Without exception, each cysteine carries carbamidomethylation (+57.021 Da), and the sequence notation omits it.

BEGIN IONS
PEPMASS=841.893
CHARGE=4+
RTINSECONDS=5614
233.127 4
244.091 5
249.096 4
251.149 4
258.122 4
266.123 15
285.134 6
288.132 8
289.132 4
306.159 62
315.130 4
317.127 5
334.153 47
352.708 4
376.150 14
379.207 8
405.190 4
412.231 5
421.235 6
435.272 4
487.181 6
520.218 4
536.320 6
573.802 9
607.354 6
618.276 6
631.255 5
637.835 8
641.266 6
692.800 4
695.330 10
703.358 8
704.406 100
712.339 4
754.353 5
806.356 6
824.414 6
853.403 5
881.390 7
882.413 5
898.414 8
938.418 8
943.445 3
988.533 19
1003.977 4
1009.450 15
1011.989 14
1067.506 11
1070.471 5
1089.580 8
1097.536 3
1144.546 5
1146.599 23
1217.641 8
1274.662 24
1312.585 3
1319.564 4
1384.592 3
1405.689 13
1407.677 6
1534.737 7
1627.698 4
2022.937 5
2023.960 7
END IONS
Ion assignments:
- int(DQ), 244.09
- int(IH), 251.15
- int(WA), 258.12
- int(HQ), 266.12
- int(FH), 285.13
- a2, 306.16
- int(ADQ), 315.13
- int(GCV), 317.13
- b2, 334.15
- y6^2, 352.71
- int(PYD), 376.15
- int(IHQ), 379.21
- b3, 405.19
- y7-H2O^2, 412.23
- y7^2, 421.24
- y3, 435.27
- b4, 520.22
- y4, 536.32
- y10^2, 573.80
- y5, 607.35
- int(PYDLE), 618.28
- b5-NH3, 631.26
- y12^2, 637.84
- y13^2, 703.36
- y6, 704.41
- y15^2, 824.41
- y8, 988.53
- y18^2, 1011.99
- y19-NH3^2, 1067.51
- y9, 1089.58
- y20^2, 1144.55
- y10, 1146.60
- y11, 1217.64
- y12, 1274.66
- y13, 1405.69
- y14, 1534.74
Likeliest peptide: FWADQGCVIHQPYDLEMGAGTFHPATFLR
P(correct): 0.99
PTMs: only the fixed ones
Formula: C154H218N40O42S2
Theoretical neutral mass: 3363.5594 Da
Explained intensity: 76%
Cleavages seen: 18 of 28
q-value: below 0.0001
Organism: Nitrospira moscoviensis
Precursor neutral mass: 3363.543 Da
Residues whose order the peaks leave open: F1-W2, Q5-I9, H10-Q11, P12-D14, F27-R29

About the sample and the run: Sample source (organism): Nitrospira moscoviensis. Protease for the digest: trypsin. The instrument in this experiment was Q Exactive.